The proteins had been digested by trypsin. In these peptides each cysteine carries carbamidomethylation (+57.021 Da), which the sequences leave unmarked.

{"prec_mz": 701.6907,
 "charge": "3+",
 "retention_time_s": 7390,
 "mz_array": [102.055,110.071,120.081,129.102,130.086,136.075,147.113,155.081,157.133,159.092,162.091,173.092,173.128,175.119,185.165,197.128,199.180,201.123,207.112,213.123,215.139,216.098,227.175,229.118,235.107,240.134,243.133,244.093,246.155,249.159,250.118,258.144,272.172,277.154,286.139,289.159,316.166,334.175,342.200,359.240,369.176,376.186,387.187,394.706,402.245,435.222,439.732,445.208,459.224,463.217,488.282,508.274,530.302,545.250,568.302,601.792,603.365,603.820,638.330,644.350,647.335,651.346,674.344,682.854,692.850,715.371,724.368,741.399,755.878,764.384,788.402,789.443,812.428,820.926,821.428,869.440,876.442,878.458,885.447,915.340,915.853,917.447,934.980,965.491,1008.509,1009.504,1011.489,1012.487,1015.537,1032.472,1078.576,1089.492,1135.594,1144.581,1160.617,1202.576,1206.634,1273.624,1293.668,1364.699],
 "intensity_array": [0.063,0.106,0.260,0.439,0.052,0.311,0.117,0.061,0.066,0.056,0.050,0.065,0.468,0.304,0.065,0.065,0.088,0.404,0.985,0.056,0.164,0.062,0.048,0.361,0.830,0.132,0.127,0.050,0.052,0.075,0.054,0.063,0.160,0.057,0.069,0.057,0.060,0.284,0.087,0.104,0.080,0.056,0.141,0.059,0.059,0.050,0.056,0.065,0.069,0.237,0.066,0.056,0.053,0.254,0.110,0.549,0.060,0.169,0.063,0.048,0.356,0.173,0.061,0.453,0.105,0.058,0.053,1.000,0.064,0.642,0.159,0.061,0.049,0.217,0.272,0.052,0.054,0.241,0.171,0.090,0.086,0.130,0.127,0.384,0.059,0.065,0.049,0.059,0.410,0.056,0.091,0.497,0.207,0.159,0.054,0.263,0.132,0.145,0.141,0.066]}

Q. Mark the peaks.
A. 175.119 = y1 | 289.159 = y2 | 402.245 = y3 | 530.302 = y4 | 644.350 = y5 | 741.399 = y6 | 878.458 = y7 | 439.732 = y7²⁺ | 965.491 = y8 | 1078.576 = y9 | 1135.594 = y10 | 568.302 = y10²⁺ | 1206.634 = y11 | 603.820 = y11²⁺ | 1293.668 = y12 | 647.335 = y12²⁺ | 1364.699 = y13 | 682.854 = y13²⁺ | 764.384 = y14²⁺ | 820.926 = y15²⁺ | 885.447 = y16²⁺ | 934.980 = y17²⁺ | 1008.509 = y18²⁺ | 235.107 = b2 | 334.175 = b3 | 463.217 = b4 | 724.368 = y6-NH3 | 638.330 = y12-H2O²⁺ | 674.344 = y13-NH3²⁺ | 755.878 = y14-NH3²⁺ | 876.442 = y16-H2O²⁺ | 316.166 = b3-H2O | 445.208 = b4-H2O | 207.112 = a2 | 435.222 = a4 | 173.128 = internal LS-CO | 201.123 = internal LS | 215.139 = internal EI-CO | 216.098 = internal SAG | 229.118 = internal VE | 240.134 = internal GLS-H2O | 243.133 = internal EI | 249.159 = internal IY-CO | 258.144 = internal GLS | 277.154 = internal IY | 342.200 = internal VEI | 376.186 = internal FVE | 102.055 = imm. E | 110.071 = imm. H | 120.081 = imm. F | 136.075 = imm. Y | 821.428 = y15²⁺+i

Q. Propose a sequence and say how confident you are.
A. SFVEIYASAGLSHPNQLNR [0.99]

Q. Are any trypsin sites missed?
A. None present.